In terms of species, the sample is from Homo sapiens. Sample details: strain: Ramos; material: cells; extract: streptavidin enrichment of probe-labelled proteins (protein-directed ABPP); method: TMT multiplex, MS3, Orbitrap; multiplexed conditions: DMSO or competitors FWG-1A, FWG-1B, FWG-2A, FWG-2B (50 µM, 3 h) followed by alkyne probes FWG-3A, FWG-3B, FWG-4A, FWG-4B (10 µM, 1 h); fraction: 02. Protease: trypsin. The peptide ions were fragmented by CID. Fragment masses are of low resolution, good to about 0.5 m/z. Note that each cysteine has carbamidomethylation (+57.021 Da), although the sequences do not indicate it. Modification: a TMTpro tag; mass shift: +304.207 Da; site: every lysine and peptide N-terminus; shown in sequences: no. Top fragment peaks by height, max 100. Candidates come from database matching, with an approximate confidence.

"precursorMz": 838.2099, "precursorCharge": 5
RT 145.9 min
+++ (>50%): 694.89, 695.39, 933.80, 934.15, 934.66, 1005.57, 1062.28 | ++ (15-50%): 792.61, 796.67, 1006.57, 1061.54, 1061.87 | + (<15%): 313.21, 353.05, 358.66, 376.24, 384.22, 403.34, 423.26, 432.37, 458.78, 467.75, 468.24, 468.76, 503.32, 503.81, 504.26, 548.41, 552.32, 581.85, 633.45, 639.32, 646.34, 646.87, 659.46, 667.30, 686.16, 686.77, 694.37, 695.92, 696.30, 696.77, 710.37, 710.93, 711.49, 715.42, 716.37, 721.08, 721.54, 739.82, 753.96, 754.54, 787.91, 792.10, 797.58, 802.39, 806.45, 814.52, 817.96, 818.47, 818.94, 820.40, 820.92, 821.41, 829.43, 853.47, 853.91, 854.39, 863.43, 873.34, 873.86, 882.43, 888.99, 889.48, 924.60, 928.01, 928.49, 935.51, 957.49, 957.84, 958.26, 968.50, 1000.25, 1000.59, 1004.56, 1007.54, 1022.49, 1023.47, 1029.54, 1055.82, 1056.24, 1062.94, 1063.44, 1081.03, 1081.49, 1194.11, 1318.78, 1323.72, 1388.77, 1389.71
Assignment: AQETEAAPSQAPADEPEPESAAAQSQENQDTRPK
Match confidence: confident
PTMs: only the fixed ones
From protein: Melanoma-associated antigen D2 (MAGED2, Q9UNF1)
Taxon: Homo sapiens
Stretches of unproven order: Q2-E3, T4-E5, P8-Q10, P12-E15, P16-E17, P18-A23, E27-R32, P33-K34
Ion assignments: y23(3+) at 934.15; b6 at 934.66; b11(2+) at 694.89; b7 at 1005.57; y27(3+) at 1061.87; y19(3+) at 796.67; b7+i at 1006.57; y24(3+) at 957.49; b6(2+) at 467.75; b7(2+) at 503.32; y10(2+) at 753.96; y17(3+) at 721.08; y2 at 548.41; y23-H2O(3+) at 928.01; y9(2+) at 710.37; y8(2+) at 646.34; y11(2+) at 817.96; b3 at 633.45; b6+i at 935.51; b11 at 1388.77; b11+i at 1389.71; b1 at 376.24; b5 at 863.43; y19(2+) at 1194.11